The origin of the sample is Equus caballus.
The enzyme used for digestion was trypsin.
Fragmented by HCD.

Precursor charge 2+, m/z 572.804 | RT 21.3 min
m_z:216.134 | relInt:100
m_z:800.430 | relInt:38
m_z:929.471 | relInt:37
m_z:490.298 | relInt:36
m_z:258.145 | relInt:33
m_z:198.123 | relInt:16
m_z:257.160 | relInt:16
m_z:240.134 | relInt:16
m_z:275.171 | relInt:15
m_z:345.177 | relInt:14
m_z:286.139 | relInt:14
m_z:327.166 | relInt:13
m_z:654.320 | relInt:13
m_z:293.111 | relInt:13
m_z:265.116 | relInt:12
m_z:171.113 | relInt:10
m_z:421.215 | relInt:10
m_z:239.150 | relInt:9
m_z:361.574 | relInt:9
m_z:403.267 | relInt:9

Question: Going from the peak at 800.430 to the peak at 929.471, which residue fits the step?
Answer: The interval measures 129.041 and matches glutamate (E), residue mass 129.043.

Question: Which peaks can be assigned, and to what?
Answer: y2 +QK (275.171), y3 +K (403.267), y4 +S (490.298), y6 +YF (800.430), y7 +E (929.471), b2 +SK (216.134), b3 +E (345.177), y2-H2O (257.160), y2-NH3 (258.145), b2-H2O (198.123), b3-H2O (327.166), int(EY-CO) (265.116), int(EY) (293.111)

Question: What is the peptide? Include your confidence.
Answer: SKEYFSKQK
Est. probability: 99%

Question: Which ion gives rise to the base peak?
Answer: At m/z 216.134: b2, corresponding to the first 2 residues (SK), charge 1+.

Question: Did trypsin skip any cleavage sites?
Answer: 2 missed: after K2 and K7.